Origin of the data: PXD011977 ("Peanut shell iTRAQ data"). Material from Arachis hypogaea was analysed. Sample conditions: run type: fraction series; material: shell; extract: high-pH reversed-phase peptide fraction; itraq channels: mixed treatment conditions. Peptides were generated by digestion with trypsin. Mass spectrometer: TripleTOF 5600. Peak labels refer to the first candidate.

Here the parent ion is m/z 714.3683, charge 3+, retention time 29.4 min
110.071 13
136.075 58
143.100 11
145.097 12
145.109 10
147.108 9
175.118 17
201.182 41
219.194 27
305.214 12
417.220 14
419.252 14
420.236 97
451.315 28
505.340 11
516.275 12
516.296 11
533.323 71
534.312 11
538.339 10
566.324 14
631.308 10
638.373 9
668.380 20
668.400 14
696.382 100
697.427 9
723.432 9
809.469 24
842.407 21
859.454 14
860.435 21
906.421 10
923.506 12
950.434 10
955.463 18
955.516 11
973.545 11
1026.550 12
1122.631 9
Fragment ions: {"175.118": "y1 +R", "417.220": "y4 +AGN", "516.296": "y5 +V", "631.308": "y6 +D", "906.421": "y8 +QM(ox)", "420.236": "b1 +(itraq8)-D", "533.323": "b2 +L", "696.382": "b3 +Y", "809.469": "b4 +I", "923.506": "b5 +N", "1122.631": "b7 +QA", "842.407": "y8-CH4SO", "668.400": "a3", "136.075": "Imm-Y", "305.214": "cleaved tag"}
Proposed sequence: (itraq8)-DLYINQAIQM(ox)DVAGNR
P(correct): 99%
Other candidates: n/a
Modified residues: an iTRAQ 8-plex tag on the N-terminus and oxidation on M10
Elemental formula: C84[13C]7H149N26[15N]O30S
Calculated mass: 2140.0890 Da
Error: -2.7 ppm
Intensity explained: 57%
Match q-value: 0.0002
Order not fixed by the main ion series: Q6-A7, Q9-M10, A13-N15